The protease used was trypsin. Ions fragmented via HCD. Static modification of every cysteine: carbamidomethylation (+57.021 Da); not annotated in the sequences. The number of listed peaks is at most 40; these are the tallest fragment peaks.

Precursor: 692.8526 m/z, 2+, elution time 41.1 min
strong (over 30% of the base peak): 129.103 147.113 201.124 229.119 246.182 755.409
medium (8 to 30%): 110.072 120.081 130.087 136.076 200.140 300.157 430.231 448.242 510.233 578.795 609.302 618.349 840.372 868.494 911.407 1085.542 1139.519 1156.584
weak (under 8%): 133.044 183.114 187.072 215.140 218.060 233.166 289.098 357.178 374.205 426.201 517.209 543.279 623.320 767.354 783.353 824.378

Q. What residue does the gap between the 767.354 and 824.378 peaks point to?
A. The spacing comes out at 57.024. That corresponds to glycine (G), residue mass 57.021.

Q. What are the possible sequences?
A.
- DLAGCIHGLSN[+0.9840]VK | 99%

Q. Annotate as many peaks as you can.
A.
* 110.072 = immonium H
* 129.103 = y1-H2O+
* 130.087 = y1-NH3+
* 133.044 = immonium C(cam)
* 147.113 = y1+
* 201.124 = a2+
* 218.060 = int(GC)
* 229.119 = b2+
* 246.182 = y2+
* 289.098 = int(AGC)
* 300.157 = b3+
* 357.178 = b4+
* 430.231 = y4-H2O+
* 448.242 = y4+
* 517.209 = b5+
* 543.279 = y10++
* 578.795 = y11++
* 618.349 = y6+
* 755.409 = y7+
* 767.354 = b7+
* 824.378 = b8+
* 868.494 = y8+
* 1085.542 = y10+
* 1139.519 = b11+
* 1156.584 = y11+